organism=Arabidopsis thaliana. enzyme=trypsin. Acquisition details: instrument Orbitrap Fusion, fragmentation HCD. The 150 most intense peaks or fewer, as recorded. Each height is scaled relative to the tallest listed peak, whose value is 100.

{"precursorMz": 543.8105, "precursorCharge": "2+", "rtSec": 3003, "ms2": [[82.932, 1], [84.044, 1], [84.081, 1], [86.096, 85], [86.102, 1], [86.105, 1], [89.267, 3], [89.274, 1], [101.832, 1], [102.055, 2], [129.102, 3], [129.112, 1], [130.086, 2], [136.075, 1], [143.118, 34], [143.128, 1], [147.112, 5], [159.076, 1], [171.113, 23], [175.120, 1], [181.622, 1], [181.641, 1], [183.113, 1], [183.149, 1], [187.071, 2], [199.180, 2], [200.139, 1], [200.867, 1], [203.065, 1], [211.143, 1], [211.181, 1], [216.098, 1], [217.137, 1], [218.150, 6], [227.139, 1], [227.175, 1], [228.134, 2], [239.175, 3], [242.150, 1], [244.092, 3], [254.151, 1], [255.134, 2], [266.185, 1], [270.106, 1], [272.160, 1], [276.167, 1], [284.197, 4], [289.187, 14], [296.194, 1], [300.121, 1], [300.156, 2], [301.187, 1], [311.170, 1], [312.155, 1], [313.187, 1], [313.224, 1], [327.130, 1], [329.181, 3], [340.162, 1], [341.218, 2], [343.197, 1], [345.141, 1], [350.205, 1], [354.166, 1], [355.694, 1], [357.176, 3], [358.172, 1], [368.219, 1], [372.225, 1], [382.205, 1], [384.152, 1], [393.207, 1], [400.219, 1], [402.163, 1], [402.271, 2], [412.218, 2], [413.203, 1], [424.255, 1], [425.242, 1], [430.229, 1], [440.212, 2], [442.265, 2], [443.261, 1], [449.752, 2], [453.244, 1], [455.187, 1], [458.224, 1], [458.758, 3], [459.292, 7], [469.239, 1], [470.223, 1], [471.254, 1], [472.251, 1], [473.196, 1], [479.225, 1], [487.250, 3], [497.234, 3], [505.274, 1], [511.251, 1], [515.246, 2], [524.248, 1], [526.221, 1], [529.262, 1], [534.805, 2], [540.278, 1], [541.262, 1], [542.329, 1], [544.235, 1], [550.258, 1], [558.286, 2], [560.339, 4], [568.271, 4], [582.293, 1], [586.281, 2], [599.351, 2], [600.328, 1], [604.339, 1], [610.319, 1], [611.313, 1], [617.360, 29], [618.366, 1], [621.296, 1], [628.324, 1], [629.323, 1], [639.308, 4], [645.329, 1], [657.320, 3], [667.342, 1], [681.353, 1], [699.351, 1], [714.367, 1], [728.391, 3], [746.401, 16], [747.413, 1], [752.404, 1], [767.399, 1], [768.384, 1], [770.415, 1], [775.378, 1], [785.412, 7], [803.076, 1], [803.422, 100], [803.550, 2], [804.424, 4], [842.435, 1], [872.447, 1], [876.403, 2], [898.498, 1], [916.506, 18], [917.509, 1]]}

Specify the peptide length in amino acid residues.
12 amino acid residues.

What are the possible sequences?
  GLIGEGTGIAAK [confident, 99%]

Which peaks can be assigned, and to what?
y1: 147.112
y2: 218.150
y3: 289.187
y4: 402.271
y5: 459.292
y6: 560.339
y7: 617.360
y8: 746.401
y9: 803.422
y10: 916.506
y10++: 458.758
b2: 171.113
b3: 284.197
b4: 341.218
b7: 628.324
y1-H2O: 129.102
y1-NH3: 130.086
y2-H2O: 200.139
y3-NH3: 272.160
y5-NH3: 442.265
y7-H2O: 599.351
y7-NH3: 600.328
y8-H2O: 728.391
y9-H2O: 785.412
y9-H2O++: 393.207
y10-H2O: 898.498
y10-H2O++: 449.752
b3-H2O: 266.185
b7-H2O: 610.319
b8-H2O: 667.342
a2: 143.118
a4: 313.224
parent-H2O++: 534.805
int(GT): 159.076
int(GE): 187.071
int(LI-CO): 199.180
int(GTG): 216.098
int(LI): 227.175
int(GIA): 242.150
int(GEG): 244.092
int(IGE): 300.156
int(GIAA): 313.187
int(GTGI): 329.181
int(TGIA): 343.197
int(GEGT): 345.141
int(IGEG): 357.176
immonium E-H2O: 84.044
immonium K-NH3: 84.081
immonium L/I: 86.096
immonium E: 102.055
y7 M+1: 618.366
y9 M+1: 804.424
y10 M+1: 917.509

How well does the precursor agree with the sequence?
Calculation gives m/z 543.8113, hence an error of -1.5 ppm.

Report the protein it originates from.
Chaperone protein ClpC1, chloroplastic (CLPC1, Q9FI56), residues 129 to 140 (shared; other genes: 4).

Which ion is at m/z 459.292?
m/z 459.292 is identified as y5, representing the last 5 residues (GIAAK), charge 1+.